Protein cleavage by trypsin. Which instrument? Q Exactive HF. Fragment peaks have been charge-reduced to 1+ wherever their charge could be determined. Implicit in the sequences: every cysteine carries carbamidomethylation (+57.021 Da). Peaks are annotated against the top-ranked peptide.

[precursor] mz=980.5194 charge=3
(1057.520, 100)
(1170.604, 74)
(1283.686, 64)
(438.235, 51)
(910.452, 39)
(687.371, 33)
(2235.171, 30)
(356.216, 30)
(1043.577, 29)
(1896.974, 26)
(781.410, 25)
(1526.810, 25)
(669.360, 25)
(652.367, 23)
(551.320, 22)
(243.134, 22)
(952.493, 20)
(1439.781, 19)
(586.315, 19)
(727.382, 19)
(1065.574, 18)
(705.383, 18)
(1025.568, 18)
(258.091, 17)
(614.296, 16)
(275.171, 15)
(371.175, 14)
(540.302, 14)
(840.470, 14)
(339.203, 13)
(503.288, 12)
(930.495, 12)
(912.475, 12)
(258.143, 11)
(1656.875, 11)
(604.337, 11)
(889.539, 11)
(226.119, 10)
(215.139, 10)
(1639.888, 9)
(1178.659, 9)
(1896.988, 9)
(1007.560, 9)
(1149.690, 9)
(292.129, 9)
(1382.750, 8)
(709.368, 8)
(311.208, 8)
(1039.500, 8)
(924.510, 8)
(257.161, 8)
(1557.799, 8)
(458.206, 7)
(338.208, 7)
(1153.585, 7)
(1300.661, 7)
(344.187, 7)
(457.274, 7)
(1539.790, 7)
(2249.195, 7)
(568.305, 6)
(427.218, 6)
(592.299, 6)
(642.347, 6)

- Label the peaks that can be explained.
  275.171 → y2
438.235 → y3
551.320 → y4
652.367 → y5
781.410 → y6
910.452 → y7
1057.520 → y8
1170.604 → y9
1283.686 → y10
642.347 → y10++
1382.750 → y11
1439.781 → y12
1526.810 → y13
1639.888 → y14
1896.974 → y16
2235.171 → y20
243.134 → b2
356.216 → b3
503.288 → b4
604.337 → b5
705.383 → b6
930.495 → b9
1043.577 → b10
1300.661 → b12
1557.799 → b15
1656.875 → b16
257.161 → y2-H2O
258.143 → y2-NH3
1039.500 → y8-H2O
1153.585 → y9-NH3
338.208 → b3-H2O
687.371 → b6-H2O
912.475 → b9-H2O
1025.568 → b10-H2O
1539.790 → b15-H2O
215.139 → a2
226.119 → internal-PGA
258.091 → internal-PC
292.129 → internal-YQ
339.203 → internal-PGAL
371.175 → internal-LPC
458.206 → internal-PCLS
614.296 → internal-PCLSGV

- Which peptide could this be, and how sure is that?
  ELLFTTPGALPCLSGVILFEETLYQK, almost certain

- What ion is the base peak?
  At m/z 1057.520: y8, corresponding to the last 8 residues (FEETLYQK), charge 1+.

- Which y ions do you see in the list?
  y2, y3, y4, y5, y6, y7, y8, y9, y10, y11, y12, y13, y14, y16 and y20.